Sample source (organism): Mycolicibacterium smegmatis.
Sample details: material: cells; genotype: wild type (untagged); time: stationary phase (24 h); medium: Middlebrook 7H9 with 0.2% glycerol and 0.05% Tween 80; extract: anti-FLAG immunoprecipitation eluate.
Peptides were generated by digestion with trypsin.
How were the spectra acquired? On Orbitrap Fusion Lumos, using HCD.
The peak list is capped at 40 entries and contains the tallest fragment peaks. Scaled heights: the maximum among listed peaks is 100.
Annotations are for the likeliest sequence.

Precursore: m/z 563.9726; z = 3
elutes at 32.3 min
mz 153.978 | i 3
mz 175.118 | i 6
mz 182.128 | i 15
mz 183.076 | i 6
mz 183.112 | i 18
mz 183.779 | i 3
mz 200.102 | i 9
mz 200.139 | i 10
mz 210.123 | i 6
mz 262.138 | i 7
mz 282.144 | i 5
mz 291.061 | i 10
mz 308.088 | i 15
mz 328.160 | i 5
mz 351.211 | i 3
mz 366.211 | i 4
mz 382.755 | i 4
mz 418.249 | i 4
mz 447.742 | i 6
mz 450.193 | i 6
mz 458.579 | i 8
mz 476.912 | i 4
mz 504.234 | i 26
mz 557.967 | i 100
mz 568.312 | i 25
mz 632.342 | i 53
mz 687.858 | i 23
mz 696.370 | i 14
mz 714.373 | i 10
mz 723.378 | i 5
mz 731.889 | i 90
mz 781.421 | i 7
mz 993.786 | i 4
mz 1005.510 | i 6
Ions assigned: 175.118 = y1, 200.102 = internal-AQ, 200.139 = a2, 210.123 = b2-18, 282.144 = b3-17, 328.160 = internal-AQQ, 366.211 = y6(2+), 418.249 = y3, 447.742 = y7(2+), 557.967 = p-18(3+), 568.312 = y9(2+), 632.342 = y10(2+), 687.858 = y11-17(2+), 696.370 = y11(2+), 723.378 = y12-17(2+), 731.889 = y12(2+), 781.421 = y13(2+), 1005.510 = y8-17
Putative peptide: QVAQQLQYAIESRR [99%]
Modifications: none; Monoisotopic mass: 1688.8958 Da; Intensity explained: 73%; Bond coverage: 9 of 13; Protein match: LprC protein (MSMEG_5005, A0R269); Protein positions: 116-129; Observed mass: 1688.896 Da; Residues the ladder does not order: L6-Q7, A9-E11, S12-R13